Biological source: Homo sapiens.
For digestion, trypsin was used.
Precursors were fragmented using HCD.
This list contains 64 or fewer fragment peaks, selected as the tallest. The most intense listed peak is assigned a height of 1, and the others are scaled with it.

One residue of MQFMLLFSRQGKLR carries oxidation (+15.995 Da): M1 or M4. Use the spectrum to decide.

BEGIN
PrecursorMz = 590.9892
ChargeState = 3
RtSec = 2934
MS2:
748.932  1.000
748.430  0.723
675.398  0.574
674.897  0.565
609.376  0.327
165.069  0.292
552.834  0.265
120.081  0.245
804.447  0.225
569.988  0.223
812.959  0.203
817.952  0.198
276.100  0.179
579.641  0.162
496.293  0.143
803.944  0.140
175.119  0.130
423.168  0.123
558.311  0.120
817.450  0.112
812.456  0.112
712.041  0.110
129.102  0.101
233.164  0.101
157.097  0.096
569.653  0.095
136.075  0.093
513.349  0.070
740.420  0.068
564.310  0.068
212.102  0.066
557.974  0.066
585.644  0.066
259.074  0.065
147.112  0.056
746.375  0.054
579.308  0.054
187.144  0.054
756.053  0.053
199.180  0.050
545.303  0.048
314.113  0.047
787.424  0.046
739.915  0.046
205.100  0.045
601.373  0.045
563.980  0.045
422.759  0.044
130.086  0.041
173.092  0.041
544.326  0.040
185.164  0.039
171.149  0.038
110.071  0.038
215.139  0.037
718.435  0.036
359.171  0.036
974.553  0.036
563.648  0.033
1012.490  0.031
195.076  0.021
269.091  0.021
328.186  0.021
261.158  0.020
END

Judged by b2 at 276.100, y11++ at 674.897 and y12++ at 748.430, the fit is to M1 and not to M4. Site assignment: M1 (M[Oxidation]QFMLLFSRQGKLR).

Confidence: very strong, 99%
Matched peaks: y1 175.119 | y5 601.373 | y7++ 422.759 | y8++ 496.293 | y9++ 552.834 | y10++ 609.376 | y11++ 674.897 | y12++ 748.430 | y13++ 812.456 | b2 276.100 | b3 423.168 | y8-NH3 974.553 | y9-NH3++ 544.326 | y12-NH3++ 739.915 | y13-NH3++ 803.944 | b2-CH4SO 212.102 | b2-NH3 259.074 | b3-CH4SO 359.171 | precursor-CH4SO+++ 569.653 | imm. F 120.081 | y11++ 13C 675.398 | y12-NH3++ 13C 740.420 | y12++ 13C 748.932 | y13-NH3++ 13C 804.447 | y13++ 13C 812.959